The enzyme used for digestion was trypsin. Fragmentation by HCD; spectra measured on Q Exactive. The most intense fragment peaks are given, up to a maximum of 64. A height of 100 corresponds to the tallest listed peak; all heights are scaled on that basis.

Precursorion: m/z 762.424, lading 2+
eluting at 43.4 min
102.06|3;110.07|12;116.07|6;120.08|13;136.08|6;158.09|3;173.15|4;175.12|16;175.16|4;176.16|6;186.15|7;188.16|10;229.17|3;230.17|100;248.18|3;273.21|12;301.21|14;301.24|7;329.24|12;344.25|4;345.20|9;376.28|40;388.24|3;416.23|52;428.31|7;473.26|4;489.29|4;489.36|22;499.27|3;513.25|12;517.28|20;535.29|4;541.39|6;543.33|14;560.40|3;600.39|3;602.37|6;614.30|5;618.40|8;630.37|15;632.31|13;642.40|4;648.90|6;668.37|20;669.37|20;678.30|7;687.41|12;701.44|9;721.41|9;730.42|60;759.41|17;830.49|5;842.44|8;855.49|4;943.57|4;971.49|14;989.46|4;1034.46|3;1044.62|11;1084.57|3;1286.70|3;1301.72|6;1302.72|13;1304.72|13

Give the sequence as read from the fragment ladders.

The precursor sits at m/z 762.424 with charge 2+, so the neutral mass is 1522.833 Da.

y ions, from the C-terminus, starting at water plus a proton (19.018):
y1 376.28: +357.26 = K(+229.16)
y2 489.36: +113.08 = L/I
y3 618.40: +129.04 = E
Whole peptide (MH+) minus the last y ion: 905.44 = an unassigned stretch

We read the b series from the N-terminus, starting from a proton (1.007):
b1 301.21: +300.20 = A with the terminal +229.16
b2 416.23: +115.02 = D
b3 517.28: +101.05 = T
b4 630.37: +113.09 = L/I
b5 759.41: +129.04 = E

The complement of y 618.40 lies 147.04 from b 759.41: M(+15.99)

The peptide matched here is [+229.1629]-ADTLEM[+15.9949]ELK[+229.1629]; its mass is calculated as 1522.832 Da. The masses do not tell L from I, so that choice is not read from the ladders.

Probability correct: 99%
Ion assignments:
y1+	376.28
y2+	489.36
y3+	618.40
b1+	301.21
b2+	416.23
b3+	517.28
b4+	630.37
b5+	759.41
y3-H2O+	600.39
y4-CH4SO+	701.44
y5-CH4SO+	830.49
y6-CH4SO+	943.57
y7-CH4SO+	1044.62
b3-H2O+	499.27
b6-CH4SO+	842.44
b7-CH4SO+	971.49
b8-CH4SO+	1084.57
a1+	273.21
a2+	388.24
a3+	489.29
a4+	602.37
p-CH4SO++	730.42
imm(E)	102.06
cleaved tag	230.17